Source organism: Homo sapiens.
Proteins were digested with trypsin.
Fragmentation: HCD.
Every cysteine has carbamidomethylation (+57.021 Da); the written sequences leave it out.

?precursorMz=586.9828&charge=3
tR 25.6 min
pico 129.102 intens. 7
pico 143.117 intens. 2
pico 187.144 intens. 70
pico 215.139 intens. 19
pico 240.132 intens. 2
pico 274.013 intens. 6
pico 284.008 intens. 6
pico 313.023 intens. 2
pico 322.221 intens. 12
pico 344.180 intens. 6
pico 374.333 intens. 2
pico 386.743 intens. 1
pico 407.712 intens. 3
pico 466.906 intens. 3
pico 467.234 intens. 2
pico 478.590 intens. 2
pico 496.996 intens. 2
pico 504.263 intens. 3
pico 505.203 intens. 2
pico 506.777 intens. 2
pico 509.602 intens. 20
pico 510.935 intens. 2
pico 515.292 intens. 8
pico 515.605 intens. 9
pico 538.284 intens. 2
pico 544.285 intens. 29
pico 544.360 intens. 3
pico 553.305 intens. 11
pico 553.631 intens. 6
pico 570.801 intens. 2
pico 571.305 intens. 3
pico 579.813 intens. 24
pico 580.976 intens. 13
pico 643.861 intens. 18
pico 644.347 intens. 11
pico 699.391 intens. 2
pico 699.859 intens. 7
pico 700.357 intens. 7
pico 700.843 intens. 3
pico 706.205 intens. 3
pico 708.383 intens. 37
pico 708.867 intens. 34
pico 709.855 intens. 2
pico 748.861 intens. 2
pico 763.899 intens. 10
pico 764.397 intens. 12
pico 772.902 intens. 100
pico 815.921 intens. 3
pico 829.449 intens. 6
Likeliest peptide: TLEEKEQEEARLRK
Probability correct: 99%
PTMs: none; Theoretical neutral mass: 1757.9272 Da; Bond coverage: 8 of 13; Taxon: Homo sapiens
Peak assignments: y12++ = 772.902, a2 = 187.144, y11++ = 708.383, y9++ = 579.813, b2 = 215.139, y10++ = 643.861, p-H2O+++ = 580.976, y12-NH3++ = 764.397, y5++ = 322.221, y12-H2O++ = 763.899, y12+++ = 515.605, y8++ = 515.292, y1-H2O = 129.102, y13++ = 829.449, b3 = 344.180, y9-NH3++ = 571.305, y8-NH3++ = 506.777, y6++ = 386.743